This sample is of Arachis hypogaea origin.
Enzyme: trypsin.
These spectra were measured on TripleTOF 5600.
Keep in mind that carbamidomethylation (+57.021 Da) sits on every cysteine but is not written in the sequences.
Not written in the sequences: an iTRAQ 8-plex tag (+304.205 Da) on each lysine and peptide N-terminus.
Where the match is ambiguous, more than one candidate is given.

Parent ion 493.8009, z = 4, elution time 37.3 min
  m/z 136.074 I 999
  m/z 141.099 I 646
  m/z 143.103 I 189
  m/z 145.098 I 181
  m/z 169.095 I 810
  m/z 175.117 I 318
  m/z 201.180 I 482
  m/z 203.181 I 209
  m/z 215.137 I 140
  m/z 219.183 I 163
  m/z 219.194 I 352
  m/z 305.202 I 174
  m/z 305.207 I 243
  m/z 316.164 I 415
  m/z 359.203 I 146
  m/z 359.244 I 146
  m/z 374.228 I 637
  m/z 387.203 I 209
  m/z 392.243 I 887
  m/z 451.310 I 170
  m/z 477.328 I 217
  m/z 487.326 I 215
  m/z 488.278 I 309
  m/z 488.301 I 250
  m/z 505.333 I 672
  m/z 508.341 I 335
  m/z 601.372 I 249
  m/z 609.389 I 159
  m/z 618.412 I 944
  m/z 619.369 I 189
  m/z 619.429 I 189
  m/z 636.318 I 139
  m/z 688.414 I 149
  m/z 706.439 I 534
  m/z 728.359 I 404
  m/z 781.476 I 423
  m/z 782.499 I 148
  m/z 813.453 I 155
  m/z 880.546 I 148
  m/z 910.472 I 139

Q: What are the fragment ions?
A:
immonium Y: 136.074
y3(2+): 305.202
PAF internal: 316.164
PAFA internal: 387.203
b1: 392.243
a2: 477.328
b2-18: 487.326
b2: 505.333
y2: 508.341
y3: 609.389
b3: 618.412
y4: 706.439
b4: 781.476
b5: 880.546

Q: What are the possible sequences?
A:
- SILYVPAFAPTGK, 99%

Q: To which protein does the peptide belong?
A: Uncharacterized protein (Ahy_B07g088881, A0A444YFP3), residues 392 to 404 (other genes whose proteins hold it: 2).